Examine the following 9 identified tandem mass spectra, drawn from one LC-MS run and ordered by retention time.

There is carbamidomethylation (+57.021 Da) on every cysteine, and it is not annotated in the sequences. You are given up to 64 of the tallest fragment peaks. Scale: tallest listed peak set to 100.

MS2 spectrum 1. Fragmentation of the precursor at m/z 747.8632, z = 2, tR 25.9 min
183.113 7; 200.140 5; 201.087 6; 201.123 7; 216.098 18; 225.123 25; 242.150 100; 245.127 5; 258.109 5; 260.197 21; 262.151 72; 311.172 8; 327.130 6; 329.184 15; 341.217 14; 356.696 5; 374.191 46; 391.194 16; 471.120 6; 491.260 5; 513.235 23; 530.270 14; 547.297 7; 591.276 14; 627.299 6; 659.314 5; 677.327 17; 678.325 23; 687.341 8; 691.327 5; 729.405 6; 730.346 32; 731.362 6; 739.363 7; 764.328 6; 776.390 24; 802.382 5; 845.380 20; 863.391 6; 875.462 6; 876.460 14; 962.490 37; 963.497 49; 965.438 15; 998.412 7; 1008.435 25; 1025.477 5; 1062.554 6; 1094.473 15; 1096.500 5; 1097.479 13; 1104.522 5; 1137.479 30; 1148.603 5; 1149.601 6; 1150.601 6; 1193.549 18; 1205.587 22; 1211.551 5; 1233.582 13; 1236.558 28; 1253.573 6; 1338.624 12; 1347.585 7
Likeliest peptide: LQVEYDAERESR
Conf.: 99%
PTMs: none | Intensity explained: 54% | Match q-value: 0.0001 | Measured neutral mass: 1493.712 Da | Order not fixed by the main ion series: Y5-D6, A7-E8, S11-R12
Assignments:
internal AE: 201.087
b2-NH3: 225.123
b2: 242.150
y2-NH3: 245.127
y2: 262.151
b3: 341.217
y6++: 374.191
y3: 391.194
y8++: 513.235
y4-NH3: 530.270
y4: 547.297
y10++: 627.299
y5-NH3: 659.314
y11++: 691.327
b6-H2O: 730.346
precursor-NH3++: 739.363
y7-NH3: 845.380
y8-NH3: 1008.435
y8: 1025.477
b9: 1104.522
y9-NH3: 1137.479
a10: 1205.587
b10: 1233.582
y10-NH3: 1236.558
y10: 1253.573

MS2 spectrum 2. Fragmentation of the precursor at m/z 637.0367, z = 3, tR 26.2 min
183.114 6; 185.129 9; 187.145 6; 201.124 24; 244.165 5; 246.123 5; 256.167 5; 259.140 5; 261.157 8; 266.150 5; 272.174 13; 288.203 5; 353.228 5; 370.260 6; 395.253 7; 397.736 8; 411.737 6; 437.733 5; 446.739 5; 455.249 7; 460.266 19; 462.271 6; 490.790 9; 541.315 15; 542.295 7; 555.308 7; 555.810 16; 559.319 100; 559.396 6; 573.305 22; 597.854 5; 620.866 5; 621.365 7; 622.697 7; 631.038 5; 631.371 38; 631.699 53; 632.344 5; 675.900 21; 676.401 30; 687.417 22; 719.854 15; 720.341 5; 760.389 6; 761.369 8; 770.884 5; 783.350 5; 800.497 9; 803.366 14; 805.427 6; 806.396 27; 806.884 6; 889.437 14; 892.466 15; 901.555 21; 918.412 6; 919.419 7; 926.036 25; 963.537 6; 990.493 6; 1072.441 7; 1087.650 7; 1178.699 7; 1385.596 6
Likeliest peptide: RVRPPSESVTLKPSVTR
Conf.: 90%
PTMs: none | Intensity explained: 48% | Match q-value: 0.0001 | Measured neutral mass: 1908.088 Da | Order not fixed by the main ion series: R1-E7, S14-R17
Assignments:
internal VT-H2O: 183.114
internal VT: 201.124
y2-NH3: 259.140
internal VRP: 353.228
b3-NH3: 395.253
b7++: 411.737
b8-NH3++: 446.739
b8++: 455.249
y4: 462.271
y5-H2O: 541.315
y5-NH3: 542.295
b10++: 555.308
y5: 559.319
precursor-H2O+++: 631.038
precursor-NH3+++: 631.371
b12++: 675.900
b6-NH3: 676.401
y6: 687.417
y7: 800.497
b7-NH3: 805.427
b8-NH3: 892.466
y8: 901.555
y10: 1087.650

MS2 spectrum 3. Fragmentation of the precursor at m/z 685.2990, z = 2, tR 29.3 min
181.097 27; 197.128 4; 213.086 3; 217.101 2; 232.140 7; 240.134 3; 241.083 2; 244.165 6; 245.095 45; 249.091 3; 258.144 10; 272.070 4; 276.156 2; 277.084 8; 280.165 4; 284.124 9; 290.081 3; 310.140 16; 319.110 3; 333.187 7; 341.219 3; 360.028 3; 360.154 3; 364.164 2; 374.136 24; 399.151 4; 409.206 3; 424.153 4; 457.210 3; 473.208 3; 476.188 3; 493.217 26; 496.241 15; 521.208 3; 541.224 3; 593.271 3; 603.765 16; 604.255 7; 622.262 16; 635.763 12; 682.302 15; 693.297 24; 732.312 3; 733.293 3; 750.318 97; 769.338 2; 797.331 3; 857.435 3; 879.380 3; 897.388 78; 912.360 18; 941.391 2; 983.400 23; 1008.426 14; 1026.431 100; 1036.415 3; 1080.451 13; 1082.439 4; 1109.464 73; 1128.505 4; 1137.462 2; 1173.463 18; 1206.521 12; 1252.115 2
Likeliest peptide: VPM[+15.9949]EFGAECTGR
Conf.: 99%
PTMs: oxidation on M3 | Intensity explained: 74% | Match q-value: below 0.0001 | Measured neutral mass: 1368.583 Da | Order not fixed by the main ion series: G11-R12
Assignments:
b2: 197.128
internal PM[+15.9949]-CO: 217.101
y2: 232.140
internal PM[+15.9949]: 245.095
internal M[+15.9949]E-CO: 249.091
internal EC-H2O: 272.070
internal M[+15.9949]E: 277.084
b3-CH4SO: 280.165
internal EC: 290.081
y3: 333.187
internal PM[+15.9949]E: 374.136
b4-CH4SO: 409.206
internal M[+15.9949]EF: 424.153
b4: 473.208
y4-NH3: 476.188
y4: 493.217
internal PM[+15.9949]EF: 521.208
y11-CH4SO++: 603.765
y5-H2O: 604.255
y5: 622.262
y11++: 635.763
y6: 693.297
y7-H2O: 732.312
y7-NH3: 733.293
y7: 750.318
y8-H2O: 879.380
y8: 897.388
y9-H2O: 1008.426
y9: 1026.431
y10-CH4SO: 1109.464
y10: 1173.463
y11-CH4SO: 1206.521

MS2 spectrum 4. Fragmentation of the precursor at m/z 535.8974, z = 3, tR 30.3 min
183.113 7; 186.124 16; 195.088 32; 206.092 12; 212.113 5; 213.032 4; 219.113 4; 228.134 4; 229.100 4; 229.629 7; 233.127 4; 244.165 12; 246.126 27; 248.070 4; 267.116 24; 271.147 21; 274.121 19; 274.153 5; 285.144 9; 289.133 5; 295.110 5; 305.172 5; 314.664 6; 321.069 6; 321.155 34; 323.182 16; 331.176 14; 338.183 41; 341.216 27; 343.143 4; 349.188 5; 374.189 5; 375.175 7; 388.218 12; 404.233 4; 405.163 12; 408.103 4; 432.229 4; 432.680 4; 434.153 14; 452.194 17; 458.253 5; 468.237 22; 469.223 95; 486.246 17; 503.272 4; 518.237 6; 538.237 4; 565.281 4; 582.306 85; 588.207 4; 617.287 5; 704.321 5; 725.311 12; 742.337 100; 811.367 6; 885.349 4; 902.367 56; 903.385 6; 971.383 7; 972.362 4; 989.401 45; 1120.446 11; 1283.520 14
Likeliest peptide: HGKYMSCCLMYR
Conf.: 99%
PTMs: only the fixed ones | Intensity explained: 78% | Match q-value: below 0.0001 | Measured neutral mass: 1604.670 Da | Order not fixed by the main ion series: H1-G2, Y11-R12
Assignments:
internal GK: 186.124
b2: 195.088
internal CL-CO: 246.126
internal SC: 248.070
internal YM-CO: 267.116
internal CL: 274.121
internal YM: 295.110
b3-H2O: 305.172
internal CC: 321.069
y2-NH3: 321.155
b3: 323.182
y2: 338.183
internal GKY: 349.188
internal CLM: 405.163
internal SCC: 408.103
b7++: 432.680
internal CCL: 434.153
y3-NH3: 452.194
a4: 458.253
b4-H2O: 468.237
y3: 469.223
b4: 486.246
y4-NH3: 565.281
y4: 582.306
b5: 617.287
b6: 704.321
y5-NH3: 725.311
y5: 742.337
y6-NH3: 885.349
y6: 902.367
y7-H2O: 971.383
y7: 989.401
y8: 1120.446
y9: 1283.520

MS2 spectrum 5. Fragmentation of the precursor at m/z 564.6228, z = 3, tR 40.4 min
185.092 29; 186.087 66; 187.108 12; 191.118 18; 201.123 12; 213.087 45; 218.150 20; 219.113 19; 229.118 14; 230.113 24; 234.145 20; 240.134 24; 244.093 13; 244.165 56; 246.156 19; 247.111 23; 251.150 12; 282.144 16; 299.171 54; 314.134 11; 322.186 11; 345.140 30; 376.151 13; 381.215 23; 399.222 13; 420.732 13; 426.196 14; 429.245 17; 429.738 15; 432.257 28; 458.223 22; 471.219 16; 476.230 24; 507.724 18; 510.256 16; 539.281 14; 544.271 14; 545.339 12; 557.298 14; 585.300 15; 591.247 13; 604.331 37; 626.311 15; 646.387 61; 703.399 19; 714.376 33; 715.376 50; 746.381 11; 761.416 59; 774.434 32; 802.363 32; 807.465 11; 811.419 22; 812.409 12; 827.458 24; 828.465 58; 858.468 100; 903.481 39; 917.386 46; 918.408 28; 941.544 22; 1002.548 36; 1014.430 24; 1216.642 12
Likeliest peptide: VM[+15.9949]TQDVVEAVKEEAK
Conf.: 99%
PTMs: oxidation on M2 | Intensity explained: 24% | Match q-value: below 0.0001 | Measured neutral mass: 1690.847 Da | Order not fixed by the main ion series: V1-M2, T3-D5, A14-K15
Assignments:
y2-NH3: 201.123
y2: 218.150
a2: 219.113
b2: 247.111
internal TQD: 345.140
internal VVEA: 399.222
y4-H2O: 458.223
y4: 476.230
b5: 591.247
y5: 604.331
b6-CH4SO: 626.311
y6: 703.399
y13-H2O++: 714.376
y7: 774.434
y8: 903.481
y9: 1002.548
b11: 1216.642

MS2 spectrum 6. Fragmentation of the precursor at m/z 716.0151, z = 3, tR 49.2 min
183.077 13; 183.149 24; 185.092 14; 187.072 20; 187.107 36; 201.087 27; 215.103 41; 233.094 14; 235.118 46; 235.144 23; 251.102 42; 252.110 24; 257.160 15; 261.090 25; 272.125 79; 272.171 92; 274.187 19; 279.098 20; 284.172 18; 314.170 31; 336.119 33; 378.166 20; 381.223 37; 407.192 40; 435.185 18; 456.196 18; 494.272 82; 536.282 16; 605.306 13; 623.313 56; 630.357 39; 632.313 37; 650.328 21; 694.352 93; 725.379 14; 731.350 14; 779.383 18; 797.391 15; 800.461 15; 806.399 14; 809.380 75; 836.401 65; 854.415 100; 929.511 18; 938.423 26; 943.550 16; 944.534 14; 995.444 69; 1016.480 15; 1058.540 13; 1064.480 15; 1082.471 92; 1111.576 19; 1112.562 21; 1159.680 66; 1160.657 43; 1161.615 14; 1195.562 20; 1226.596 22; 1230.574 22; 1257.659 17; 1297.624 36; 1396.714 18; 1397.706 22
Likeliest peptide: EAVVHNFGPLSGEDAEGYVR
Conf.: 99%
PTMs: none | Intensity explained: 45% | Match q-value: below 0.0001 | Measured neutral mass: 2145.023 Da | Order not fixed by the main ion series: E1-A2, V3-H5, G17-Y18, V19-R20
Assignments:
b2-H2O: 183.077
internal GE: 187.072
b2: 201.087
internal HN: 252.110
y2-NH3: 257.160
y2: 274.187
internal HNFG: 456.196
y4: 494.272
b5: 536.282
y5-H2O: 605.306
y5: 623.313
b6-H2O: 632.313
b6: 650.328
y6: 694.352
b7-H2O: 779.383
b7: 797.391
y7: 809.380
b8-H2O: 836.401
b8: 854.415
y8: 938.423
y9: 995.444
y10: 1082.471
y11: 1195.562

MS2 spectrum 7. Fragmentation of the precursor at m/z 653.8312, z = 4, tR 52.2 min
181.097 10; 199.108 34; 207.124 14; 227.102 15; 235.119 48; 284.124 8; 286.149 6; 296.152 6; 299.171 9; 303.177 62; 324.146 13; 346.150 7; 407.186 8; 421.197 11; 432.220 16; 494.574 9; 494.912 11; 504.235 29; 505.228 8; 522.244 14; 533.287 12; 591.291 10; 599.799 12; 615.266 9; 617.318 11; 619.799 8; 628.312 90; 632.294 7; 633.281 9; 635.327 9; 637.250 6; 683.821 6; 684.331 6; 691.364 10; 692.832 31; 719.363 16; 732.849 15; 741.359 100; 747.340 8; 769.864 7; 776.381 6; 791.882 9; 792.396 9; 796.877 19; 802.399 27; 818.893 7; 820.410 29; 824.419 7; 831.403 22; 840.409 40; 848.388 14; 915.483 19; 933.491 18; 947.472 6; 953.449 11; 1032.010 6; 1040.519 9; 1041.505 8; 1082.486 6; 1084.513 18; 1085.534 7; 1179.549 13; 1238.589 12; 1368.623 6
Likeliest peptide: AVQPHWTIPTPEGPPRTWEEQR
Conf.: 99%
PTMs: none | Intensity explained: 80% | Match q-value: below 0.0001 | Measured neutral mass: 2611.296 Da | Order not fixed by the main ion series: A1-Q3, P4-H5, P14-R16, W18-E19, Q21-R22
Assignments:
internal PT-H2O: 181.097
internal PT: 199.108
internal PH-CO: 207.124
internal PE: 227.102
internal PH: 235.119
internal PEG: 284.124
y2-NH3: 286.149
internal HW-CO: 296.152
b3: 299.171
y2: 303.177
internal HW: 324.146
internal PHW: 421.197
y3: 432.220
y12+++: 494.574
y12+++ 13C: 494.912
internal PHWT: 522.244
b5: 533.287
y9-NH3++: 591.291
y9++: 599.799
y10-NH3++: 619.799
y10++: 628.312
internal PHWTI: 635.327
y11-H2O++: 683.821
a6: 691.364
y11++: 692.832
b6: 719.363
y12-NH3++: 732.849
y12++: 741.359
y5: 747.340
y13++: 791.882
b7-H2O: 802.399
b7: 820.410
y14-H2O++: 831.403
y14++: 840.409
y6: 848.388
b8-H2O: 915.483
b8: 933.491
y16++: 947.472
y17-NH3++: 1032.010
y17++: 1040.519
y8-NH3: 1084.513
y10-NH3: 1238.589

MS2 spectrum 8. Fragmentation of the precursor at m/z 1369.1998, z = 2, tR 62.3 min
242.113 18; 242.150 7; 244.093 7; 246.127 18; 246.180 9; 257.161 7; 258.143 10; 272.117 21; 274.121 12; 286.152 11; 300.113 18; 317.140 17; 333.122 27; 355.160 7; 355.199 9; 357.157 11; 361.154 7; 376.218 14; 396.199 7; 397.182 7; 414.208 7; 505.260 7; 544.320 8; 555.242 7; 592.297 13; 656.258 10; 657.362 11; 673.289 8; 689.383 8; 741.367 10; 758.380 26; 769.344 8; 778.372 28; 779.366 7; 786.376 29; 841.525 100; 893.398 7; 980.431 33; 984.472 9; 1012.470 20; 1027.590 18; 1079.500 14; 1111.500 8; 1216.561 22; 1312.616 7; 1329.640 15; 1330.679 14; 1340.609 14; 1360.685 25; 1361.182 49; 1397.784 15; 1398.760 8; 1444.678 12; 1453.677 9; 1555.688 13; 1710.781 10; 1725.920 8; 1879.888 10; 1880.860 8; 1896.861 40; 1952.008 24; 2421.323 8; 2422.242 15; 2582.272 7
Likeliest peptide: RCPVCIPEQAELQEADLLALQQR
Conf.: 90%
PTMs: only the fixed ones | Intensity explained: 56% | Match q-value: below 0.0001 | Measured neutral mass: 2736.385 Da | Order not fixed by the main ion series: R1-C2, P3-C5, P7-E8, Q9-E11, L12-E14, A15-D16, L17-A19, L20-R23
Assignments:
internal LQ: 242.150
internal CI-CO: 246.127
internal CI: 274.121
y2-NH3: 286.152
b2-NH3: 300.113
b2: 317.140
internal PEQ: 355.160
internal CPV: 357.157
y3-NH3: 414.208
y4: 544.320
internal PEQAE: 555.242
b5-NH3: 656.258
b5: 673.289
a6: 758.380
b6-NH3: 769.344
b6: 786.376
y7: 841.525
a8: 984.472
b8: 1012.470
y9: 1027.590
a11: 1312.616
b11: 1340.609
precursor-NH3++: 1360.685
precursor-NH3++ 13C: 1361.182
y12: 1397.784
b14: 1710.781
y15: 1725.920
b16: 1896.861
y17: 1952.008

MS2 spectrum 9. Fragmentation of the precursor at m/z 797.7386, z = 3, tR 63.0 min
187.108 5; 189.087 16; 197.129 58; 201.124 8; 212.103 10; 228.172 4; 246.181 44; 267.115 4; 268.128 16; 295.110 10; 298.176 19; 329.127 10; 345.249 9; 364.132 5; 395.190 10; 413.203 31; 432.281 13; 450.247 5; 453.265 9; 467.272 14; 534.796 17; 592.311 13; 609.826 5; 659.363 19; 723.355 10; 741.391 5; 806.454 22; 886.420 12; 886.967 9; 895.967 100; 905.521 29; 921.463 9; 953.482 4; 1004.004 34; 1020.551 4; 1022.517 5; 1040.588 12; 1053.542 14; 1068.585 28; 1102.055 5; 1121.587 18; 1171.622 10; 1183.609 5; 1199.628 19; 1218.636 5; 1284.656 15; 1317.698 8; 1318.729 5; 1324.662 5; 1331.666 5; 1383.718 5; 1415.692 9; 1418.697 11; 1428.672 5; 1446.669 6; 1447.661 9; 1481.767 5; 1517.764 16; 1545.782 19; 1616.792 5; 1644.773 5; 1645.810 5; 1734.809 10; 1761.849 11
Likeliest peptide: STPVTDPNVRPLEVYMCSVVK
Conf.: 99%
PTMs: only the fixed ones | Intensity explained: 43% | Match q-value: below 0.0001 | Measured neutral mass: 2390.194 Da | Order not fixed by the main ion series: S1-T2, P7-R10, P11-V14, V20-K21
Assignments:
b2: 189.087
y2-H2O: 228.172
y2: 246.181
b3-H2O: 268.128
internal TPV: 298.176
y3: 345.249
internal PVTD: 413.203
y4: 432.281
internal PNVR: 467.272
y5: 592.311
y6: 723.355
y7: 886.420
y15-H2O++: 886.967
y15++: 895.967
y16++: 953.482
y17++: 1004.004
y18++: 1053.542
y19++: 1102.055
y11: 1324.662

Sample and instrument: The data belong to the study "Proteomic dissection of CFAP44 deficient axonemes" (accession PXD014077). Derived from Leishmania mexicana MHOM/GT/2001/U1103. Promastigotes extracted with 1% octylglucoside, then 1M NaCl; flagellar skeletons purified by sucrose gradient centrifugation; FASP tryptic digestion; LC-MS/MS on Q Exactive; label-free quantitation (SINQ). Recorded for this sample: strain: MHOM/GT/2001/U1103 Cas9 T7; material: flagellar skeletons (axonemes) of promastigotes; genotype: parental (Cas9 T7); extract: detergent- and salt-insoluble flagellar skeleton fraction. Peptides were produced with trypsin as the protease. The peptide ions were fragmented by HCD; the mass spectrometer was Q Exactive.